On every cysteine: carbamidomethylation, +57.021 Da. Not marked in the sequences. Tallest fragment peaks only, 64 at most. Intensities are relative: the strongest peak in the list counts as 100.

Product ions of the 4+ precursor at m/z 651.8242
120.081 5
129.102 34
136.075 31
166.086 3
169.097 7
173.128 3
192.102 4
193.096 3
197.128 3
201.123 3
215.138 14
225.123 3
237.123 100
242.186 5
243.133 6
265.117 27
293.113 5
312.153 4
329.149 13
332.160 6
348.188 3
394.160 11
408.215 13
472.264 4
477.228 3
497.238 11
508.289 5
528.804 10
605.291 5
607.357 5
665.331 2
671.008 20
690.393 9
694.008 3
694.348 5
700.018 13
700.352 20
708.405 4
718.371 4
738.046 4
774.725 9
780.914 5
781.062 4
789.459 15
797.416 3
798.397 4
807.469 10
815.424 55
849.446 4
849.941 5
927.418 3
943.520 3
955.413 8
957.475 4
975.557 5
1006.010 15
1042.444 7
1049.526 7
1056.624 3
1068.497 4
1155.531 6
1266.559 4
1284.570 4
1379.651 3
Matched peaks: [(348.188, "y3 +NSK"), (477.228, "y4 +E"), (605.291, "y5 +Q"), (718.371, "y6 +L"), (815.424, "y7 +P"), (408.215, "y7(2+)"), (943.520, "y8 +K"), (472.264, "y8(2+)"), (528.804, "y9(2+) +L"), (780.914, "y13(2+)"), (849.446, "y14(2+) +H"), (957.475, "y16(2+) +SE"), (1006.010, "y17(2+) +P"), (671.008, "y17(3+)"), (1049.526, "y18(2+) +S"), (700.018, "y18(3+)"), (265.117, "b2 +TY"), (394.160, "b3 +E"), (129.102, "y1-H2O"), (166.086, "y3-NH3(2+)"), (797.416, "y7-H2O"), (798.397, "y7-NH3"), (237.123, "a2"), (173.128, "internal LS-CO"), (201.123, "internal LS"), (215.138, "internal EL-CO"), (225.123, "internal EL-H2O"), (242.186, "internal LK"), (243.133, "internal EL"), (293.113, "internal YE"), (120.081, "imm F"), (136.075, "imm Y"), (700.352, "y18(3+) 13C"), (849.941, "y14(2+) 13C")]
Ranked matches:
* TYELSPSEHFELDLKPLQENSK | 0.99
Formula: C116H178N28O40
Calculated monoisotopic mass: 2603.2755 Da
Error: -3.0 ppm
Explained intensity: 72%
Bonds covered: 14 of 21
From protein: Protocadherin alpha-C2 (PCDHAC2, Q9Y5I4)
Protein positions: 184-205
Taxon: Homo sapiens

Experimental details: The sample was taken from Homo sapiens. For these spectra the fragmentation method was HCD.